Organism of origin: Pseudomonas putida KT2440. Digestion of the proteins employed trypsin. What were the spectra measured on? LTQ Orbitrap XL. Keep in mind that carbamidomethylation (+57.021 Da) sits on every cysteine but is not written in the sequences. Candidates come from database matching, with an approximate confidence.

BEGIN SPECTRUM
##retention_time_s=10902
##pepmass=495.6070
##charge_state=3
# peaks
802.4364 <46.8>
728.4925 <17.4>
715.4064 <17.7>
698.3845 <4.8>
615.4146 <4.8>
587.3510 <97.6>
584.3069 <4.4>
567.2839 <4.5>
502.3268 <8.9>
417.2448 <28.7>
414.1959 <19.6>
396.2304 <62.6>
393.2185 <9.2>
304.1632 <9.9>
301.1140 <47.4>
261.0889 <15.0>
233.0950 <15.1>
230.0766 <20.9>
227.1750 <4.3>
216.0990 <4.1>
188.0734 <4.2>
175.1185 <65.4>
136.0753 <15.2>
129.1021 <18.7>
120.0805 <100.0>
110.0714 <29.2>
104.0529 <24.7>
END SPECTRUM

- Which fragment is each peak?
  175.1185 (y1 +R) | 304.1632 (y2 +E) | 417.2448 (y3 +L) | 587.3510 (y5 +GL) | 715.4064 (y6 +Q) | 802.4364 (y7 +S) | 230.0766 (b2 +ND) | 301.1140 (b3 +A) | 414.1959 (b4 +L) | 584.3069 (b6 +VA) | 698.3845 (y6-17) | 567.2839 (b6-17) | 216.0990 (SQ internal) | 227.1750 (LL internal)

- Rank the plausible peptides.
  NDALVAVSQGLLER (firm, 99%)

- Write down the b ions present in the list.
  b2, b3, b4 and b6.